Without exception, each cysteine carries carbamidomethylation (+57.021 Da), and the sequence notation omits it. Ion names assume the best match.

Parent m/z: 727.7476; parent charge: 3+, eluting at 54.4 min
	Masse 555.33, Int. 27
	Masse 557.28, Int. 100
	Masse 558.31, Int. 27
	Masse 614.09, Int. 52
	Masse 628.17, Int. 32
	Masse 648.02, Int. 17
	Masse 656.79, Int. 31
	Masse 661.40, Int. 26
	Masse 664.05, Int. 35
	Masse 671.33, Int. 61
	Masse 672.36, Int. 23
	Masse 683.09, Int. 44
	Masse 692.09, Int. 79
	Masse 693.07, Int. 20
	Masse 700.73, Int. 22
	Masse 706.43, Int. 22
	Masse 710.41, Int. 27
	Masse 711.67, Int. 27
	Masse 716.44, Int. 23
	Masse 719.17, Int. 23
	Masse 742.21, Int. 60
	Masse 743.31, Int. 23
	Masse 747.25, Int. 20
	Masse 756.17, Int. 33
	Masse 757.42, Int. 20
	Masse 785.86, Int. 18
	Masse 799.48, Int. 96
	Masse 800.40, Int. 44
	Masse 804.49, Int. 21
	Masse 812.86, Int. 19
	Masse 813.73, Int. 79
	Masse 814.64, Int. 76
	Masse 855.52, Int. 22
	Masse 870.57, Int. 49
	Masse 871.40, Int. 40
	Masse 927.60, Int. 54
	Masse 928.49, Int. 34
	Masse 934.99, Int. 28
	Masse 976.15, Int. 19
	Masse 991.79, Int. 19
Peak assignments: 557.28 y_5 | 671.33 y_6 | 799.48 y_8 | 927.60 y_10 | 664.05 y_14^2 | 785.86 y_17^2 | 934.99 y_20^2 | 555.33 b_5 | 855.52 b_9 | 628.17 b_13^2 | 656.79 b_14^2 | 692.09 b_15^2 | 756.17 b_17^2 | 812.86 b_18^2 | 742.21 y_7 or y_16^2 | 870.57 y_9 or y_19^2 | 558.31 y_5 isotope | 672.36 y_6 isotope | 800.40 y_8 isotope | 928.49 y_10 isotope
Match: TVLQLGSGVTKGLGAGANPEVGR
Estimated probability: 99%
PTMs: none
Elemental formula: C93H161N29O31
Matched intensity: 58%
Bonds covered: 9 of 22

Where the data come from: Conditions of this sample: organism: Azotobacter chroococcum; strain: NCIMB 8003; material: cells. Protease used: trypsin. Acquired on Orbitrap Fusion with CID. The fragment scans are low resolution (about ±0.5 m/z).